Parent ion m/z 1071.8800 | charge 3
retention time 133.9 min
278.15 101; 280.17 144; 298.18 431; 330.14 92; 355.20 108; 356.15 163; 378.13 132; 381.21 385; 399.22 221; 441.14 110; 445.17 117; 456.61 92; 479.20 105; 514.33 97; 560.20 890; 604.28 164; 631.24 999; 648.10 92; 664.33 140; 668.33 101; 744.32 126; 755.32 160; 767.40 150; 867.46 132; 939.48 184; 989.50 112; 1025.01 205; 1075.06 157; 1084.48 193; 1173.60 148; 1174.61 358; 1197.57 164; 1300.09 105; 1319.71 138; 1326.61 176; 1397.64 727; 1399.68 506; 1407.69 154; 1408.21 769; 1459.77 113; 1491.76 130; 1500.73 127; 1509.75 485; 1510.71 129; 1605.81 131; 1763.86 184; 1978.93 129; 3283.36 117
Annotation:
278.15  y(2)
280.17  b(3)-H2O
298.18  b(3)
330.14  internal-SANG
356.15  internal-PEE
381.21  b(4)-H2O
399.22  b(4)
664.33  y(6)
668.33  internal-PEEIAQ
867.46  b(8)
989.50  y(19)++
1025.01  y(20)++
1173.60  y(11)-H2O
1319.71  y(12)
1399.68  y(27)-NH3++
1408.21  y(27)++
1491.76  y(14)
1500.73  y(29)-NH3++
1605.81  y(15)
1763.86  y(17)
Rank 1: PVTTPEEIAQVATISANGDKEIGN(+0.98)IISDAMK
Estimated confidence: 0.70
Runners-up: PVTTPEEIAQVATISAN(+0.98)GDKEIGNIISDAMK (0.20)
Protein's organism: Homo sapiens

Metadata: Taxon: Homo sapiens. The sample: material: erythroid cells differentiated from umbilical cord blood; fraction: SCX fraction 4; method: label-free, Q Exactive. Protease: trypsin. Precursor fragmentation: HCD.